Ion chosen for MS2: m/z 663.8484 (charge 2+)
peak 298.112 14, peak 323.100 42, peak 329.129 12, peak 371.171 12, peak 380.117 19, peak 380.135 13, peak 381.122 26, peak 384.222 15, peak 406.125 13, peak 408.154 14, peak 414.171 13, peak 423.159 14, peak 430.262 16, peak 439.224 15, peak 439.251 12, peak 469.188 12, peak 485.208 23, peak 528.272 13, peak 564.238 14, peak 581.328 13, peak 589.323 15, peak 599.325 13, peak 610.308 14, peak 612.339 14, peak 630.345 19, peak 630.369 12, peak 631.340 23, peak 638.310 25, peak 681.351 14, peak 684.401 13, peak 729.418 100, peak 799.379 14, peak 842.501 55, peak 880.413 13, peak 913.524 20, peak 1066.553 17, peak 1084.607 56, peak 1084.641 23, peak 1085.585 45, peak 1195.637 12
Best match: NQNGAIVAQ[Deamidated]SVPK
Confidence in the match: high, 95%
Modified residues: deamidation on Q9
Chemical formula: C56H95N17O20
Monoisotopic mass: 1325.6939 Da
Precursor mass error: -8.8 ppm
Matched intensity: 41%
Protein match: TonB-dependent receptor (CCNA_00210, A0A0H3C4Q2)
Residues: 45-57
Species: Caulobacter vibrioides
Measured neutral mass: 1325.682 Da
Order not fixed by the main ion series: N1-Q2, N3-G4, A8-Q9, S10-K13
Matched peaks:
b4	414.171
y4	430.262
b5	485.208
y6-H2O	612.339
y6	630.345
y7	729.418
y8	842.501
b9-NH3	880.413
y9	913.524
y11	1084.607
y12-NH3	1195.637

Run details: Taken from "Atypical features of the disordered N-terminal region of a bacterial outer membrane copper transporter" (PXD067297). Biological source: Caulobacter vibrioides NA1000. Recorded for this sample: strain: NA1000; medium: PYE. Digestion protease: trypsin. Acquisition was done on timsTOF Pro.